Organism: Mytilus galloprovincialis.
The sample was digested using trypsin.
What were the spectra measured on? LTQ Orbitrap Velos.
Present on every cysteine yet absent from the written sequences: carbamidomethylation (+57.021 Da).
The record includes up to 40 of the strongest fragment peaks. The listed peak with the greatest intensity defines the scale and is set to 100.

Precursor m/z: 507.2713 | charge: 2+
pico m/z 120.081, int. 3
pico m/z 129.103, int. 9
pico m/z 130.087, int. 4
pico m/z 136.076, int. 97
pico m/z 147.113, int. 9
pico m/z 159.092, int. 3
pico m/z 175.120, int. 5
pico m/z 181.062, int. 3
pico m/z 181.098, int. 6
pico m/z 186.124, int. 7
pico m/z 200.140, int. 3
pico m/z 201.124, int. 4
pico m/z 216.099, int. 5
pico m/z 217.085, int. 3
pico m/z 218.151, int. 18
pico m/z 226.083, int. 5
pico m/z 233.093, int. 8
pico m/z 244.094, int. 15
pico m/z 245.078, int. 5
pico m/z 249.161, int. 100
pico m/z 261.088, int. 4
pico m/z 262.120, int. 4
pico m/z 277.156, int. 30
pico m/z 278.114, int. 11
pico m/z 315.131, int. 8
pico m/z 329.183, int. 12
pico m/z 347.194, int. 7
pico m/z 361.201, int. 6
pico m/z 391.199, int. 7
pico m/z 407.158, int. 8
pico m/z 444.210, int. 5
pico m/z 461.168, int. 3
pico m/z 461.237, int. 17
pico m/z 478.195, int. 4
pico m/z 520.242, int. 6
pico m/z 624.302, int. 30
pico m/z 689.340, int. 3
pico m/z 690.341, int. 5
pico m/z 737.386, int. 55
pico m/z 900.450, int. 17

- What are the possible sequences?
  LYLYNEAK
Chance of being right: 99%

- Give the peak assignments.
  129.103: y1-H2O, 130.087: y1-NH3, 136.076: imm. Y, 147.113: y1, 200.140: y2-H2O, 201.124: y2-NH3, 216.099: internal NE-CO, 218.151: y2, 226.083: internal NE-H2O, 244.094: internal NE, 249.161: a2, 277.156: b2, 278.114: internal YN, 315.131: internal NEA, 329.183: y3-H2O, 347.194: y3, 391.199: internal LYN, 407.158: internal YNE, 444.210: y4-NH3, 461.237: y4, 478.195: internal YNEA, 520.242: internal LYNE, 624.302: y5, 737.386: y6, 900.450: y7